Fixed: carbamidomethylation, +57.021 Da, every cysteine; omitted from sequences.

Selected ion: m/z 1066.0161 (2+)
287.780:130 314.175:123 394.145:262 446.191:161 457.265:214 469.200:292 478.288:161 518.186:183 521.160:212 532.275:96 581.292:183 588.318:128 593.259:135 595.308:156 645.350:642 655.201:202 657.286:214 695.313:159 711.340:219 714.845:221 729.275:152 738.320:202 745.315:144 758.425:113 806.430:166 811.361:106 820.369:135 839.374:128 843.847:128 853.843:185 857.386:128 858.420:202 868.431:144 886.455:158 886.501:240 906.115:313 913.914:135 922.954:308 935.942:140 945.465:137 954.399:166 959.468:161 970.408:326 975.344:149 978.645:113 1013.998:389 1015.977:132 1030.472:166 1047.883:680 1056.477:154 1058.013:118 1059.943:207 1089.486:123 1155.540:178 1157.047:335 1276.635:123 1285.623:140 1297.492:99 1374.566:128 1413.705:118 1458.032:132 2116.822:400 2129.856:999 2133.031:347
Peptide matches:
* ELQLEDEMEQQLLNAEAK [about even]
Precursor neutral mass: 2130.018 Da
Identified fragments:
287.780 130 n/a
314.175 123 n/a
394.145 262 n/a
446.191 161 n/a
457.265 214 n/a
469.200 292 n/a
478.288 161 n/a
518.186 183 n/a
521.160 212 n/a
532.275 96 y5
581.292 183 n/a
588.318 128 n/a
593.259 135 n/a
595.308 156 b5-H2O
645.350 642 y6
655.201 202 n/a
657.286 214 n/a
695.313 159 n/a
711.340 219 n/a
714.845 221 n/a
729.275 152 n/a
738.320 202 n/a
745.315 144 n/a
758.425 113 n/a
806.430 166 n/a
811.361 106 n/a
820.369 135 n/a
839.374 128 b7-H2O
843.847 128 n/a
853.843 185 n/a
857.386 128 b7
858.420 202 n/a
868.431 144 n/a
886.455 158 n/a
886.501 240 y8
906.115 313 n/a
913.914 135 n/a
922.954 308 n/a
935.942 140 y16-H2O++
945.465 137 n/a
954.399 166 n/a
959.468 161 n/a
970.408 326 b8-H2O
975.344 149 n/a
978.645 113 n/a
1013.998 389 n/a
1015.977 132 n/a
1030.472 166 n/a
1047.883 680 n/a
1056.477 154 n/a
1058.013 118 n/a
1059.943 207 n/a
1089.486 123 n/a
1155.540 178 n/a
1157.047 335 n/a
1276.635 123 n/a
1285.623 140 n/a
1297.492 99 n/a
1374.566 128 n/a
1413.705 118 n/a
1458.032 132 n/a
2116.822 400 n/a
2129.856 999 n/a
2133.031 347 n/a

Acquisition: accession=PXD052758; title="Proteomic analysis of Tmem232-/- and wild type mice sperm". Species sampled: Mus musculus. Recorded for this sample: material: sperm from caudal epididymis; time: 8 weeks old; multiplexed genotypes: Tmem232 knockout and wild type. The proteins were cleaved with trypsin. The spectra were recorded on timsTOF Pro. Note that fragments of known charge are reported as if singly charged.